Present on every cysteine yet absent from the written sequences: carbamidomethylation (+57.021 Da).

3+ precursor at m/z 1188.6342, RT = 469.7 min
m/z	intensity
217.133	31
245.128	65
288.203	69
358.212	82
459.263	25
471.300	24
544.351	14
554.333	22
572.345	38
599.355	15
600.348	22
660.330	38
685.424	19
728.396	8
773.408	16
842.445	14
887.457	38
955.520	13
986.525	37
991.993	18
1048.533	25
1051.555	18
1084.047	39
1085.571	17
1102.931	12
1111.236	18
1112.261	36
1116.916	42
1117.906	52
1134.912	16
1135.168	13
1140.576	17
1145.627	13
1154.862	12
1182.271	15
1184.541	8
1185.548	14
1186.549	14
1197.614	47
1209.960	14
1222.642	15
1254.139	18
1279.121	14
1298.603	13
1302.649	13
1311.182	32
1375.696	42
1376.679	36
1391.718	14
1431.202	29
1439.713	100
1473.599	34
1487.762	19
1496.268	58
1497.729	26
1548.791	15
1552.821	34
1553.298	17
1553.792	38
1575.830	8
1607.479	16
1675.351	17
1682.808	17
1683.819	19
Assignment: LTPFIIQENLNLALNSASAIGCHVVNIGAEDLR selected as M+1
How sure: good, 90%
Next best: none
Modified residues: only the fixed ones | Monoisotopic mass: 3561.8614 Da | Matched intensity: 64% | Protein's organism: Homo sapiens | Measured neutral mass: 3562.881 Da (M+1 peak) | Residues whose order the peaks leave open: L1-T2, P3-F4, N15-A19, G21-C22, H23-V24, G28-D31, L32-R33
Peak assignments:
288.20 → y2
660.33 → y6
773.41 → y7
887.46 → y8
986.53 → y9
1222.64 → y11
1439.71 → y13
1552.82 → y14
991.99 → y19^2+
1048.53 → y20^2+
1084.05 → y21^2+
1140.58 → y22^2+
1197.61 → y23^2+
1254.14 → y24^2+
1311.18 → y25^2+
1375.70 → y26^2+
1496.27 → y28^2+
1116.92 → y31^3+
459.26 → b4
572.35 → b5
685.42 → b6
1302.65 → y25-17^2+
1431.20 → y27-17^2+
1487.76 → y28-17^2+
554.33 → b5-18
544.35 → a5
1182.27 → precursor-18^3+
217.13 → int. PF-28
245.13 → int. PF
358.21 → int. PFI
599.36 → int. PFIIQ
728.40 → int. PFIIQE

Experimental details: Taxonomy: Homo sapiens. Sample conditions: material: cell lysate tryptic digest; method: 1D RP UHPLC-MS/MS, 480 min gradient. Proteins were cut into peptides with trypsin. The experiment used HCD for fragmentation.